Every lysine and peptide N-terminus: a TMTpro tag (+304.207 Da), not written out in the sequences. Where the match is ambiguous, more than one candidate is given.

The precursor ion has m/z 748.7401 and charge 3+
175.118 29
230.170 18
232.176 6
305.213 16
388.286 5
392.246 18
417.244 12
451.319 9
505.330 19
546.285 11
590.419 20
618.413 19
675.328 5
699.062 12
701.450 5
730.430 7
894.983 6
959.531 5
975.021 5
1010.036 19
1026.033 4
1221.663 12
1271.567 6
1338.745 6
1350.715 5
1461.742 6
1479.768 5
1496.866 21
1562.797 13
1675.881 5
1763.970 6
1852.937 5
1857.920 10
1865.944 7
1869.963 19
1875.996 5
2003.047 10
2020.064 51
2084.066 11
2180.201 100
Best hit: SLIM[+15.9949]EENKEEIER, 0.99
Formula: C83[13C]14H164N20[15N]4O33S
Mass error: +0.9 ppm
Explained intensity: 38%
Bonds covered: 10 of 12
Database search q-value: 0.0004
From protein: Multimerin-2 (Mmrn2, A6H6E2)
Protein positions: 454-466
Taxon: Mus musculus
Measured neutral mass: 2243.198 Da
Interpreted peaks: 175.118 is y1, 305.213 is tag ion, 392.246 is b1, 417.244 is y3, 505.330 is b2, 546.285 is y4, 590.419 is a3, 618.413 is b3, 675.328 is y5, 701.450 is b4-CH4SO, 959.531 is b6-CH4SO, 1221.663 is y7, 1350.715 is y8, 1461.742 is y9-H2O, 1479.768 is y9, 1562.797 is y10-CH4SO, 1675.881 is y11-CH4SO, 1763.970 is b10-CH4SO

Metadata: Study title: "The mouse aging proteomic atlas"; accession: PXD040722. The sample is from Mus musculus. Sample conditions: strain: C57BL/6J; genotype: wild type; mixed in run: ages 6, 15, 24 and 30 months. Proteins were proteolysed with trypsin. The experiment used Orbitrap Fusion Lumos as its mass spectrometer.